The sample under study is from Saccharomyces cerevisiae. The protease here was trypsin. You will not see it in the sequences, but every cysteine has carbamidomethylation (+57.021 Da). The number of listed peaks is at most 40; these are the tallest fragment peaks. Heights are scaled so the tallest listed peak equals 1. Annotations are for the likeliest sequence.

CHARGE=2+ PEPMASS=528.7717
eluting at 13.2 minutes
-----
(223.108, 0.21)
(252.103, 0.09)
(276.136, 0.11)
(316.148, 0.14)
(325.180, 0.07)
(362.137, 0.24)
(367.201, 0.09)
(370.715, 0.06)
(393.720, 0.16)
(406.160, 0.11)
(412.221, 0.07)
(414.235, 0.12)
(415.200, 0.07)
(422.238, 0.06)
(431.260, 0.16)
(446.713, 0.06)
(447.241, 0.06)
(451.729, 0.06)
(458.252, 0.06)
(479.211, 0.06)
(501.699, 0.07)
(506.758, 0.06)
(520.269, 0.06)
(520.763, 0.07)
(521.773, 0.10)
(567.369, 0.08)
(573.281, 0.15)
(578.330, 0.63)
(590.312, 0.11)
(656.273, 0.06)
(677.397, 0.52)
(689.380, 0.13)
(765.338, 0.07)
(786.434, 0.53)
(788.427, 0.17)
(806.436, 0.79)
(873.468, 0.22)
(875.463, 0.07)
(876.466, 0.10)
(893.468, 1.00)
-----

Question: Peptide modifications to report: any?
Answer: Nope.

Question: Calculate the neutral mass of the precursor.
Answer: (m/z − 1.00728) × 2 = 1055.529 Da.

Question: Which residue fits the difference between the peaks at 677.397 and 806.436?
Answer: Here the gap is 129.039, a match for glutamate (E) with its residue mass of 129.043.

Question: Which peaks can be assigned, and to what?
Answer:
223.108	a2
276.136	internal FQ
316.148	internal SEV
362.137	b3-H2O
414.235	y4-NH3
431.260	y4
447.241	y8 2+
479.211	b4
578.330	y5
677.397	y6
788.427	y7-H2O
806.436	y7
875.463	y8-H2O
893.468	y8

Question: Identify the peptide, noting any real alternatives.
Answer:
1) YSEVFQGVK, 99%

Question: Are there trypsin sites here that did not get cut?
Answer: No missed sites.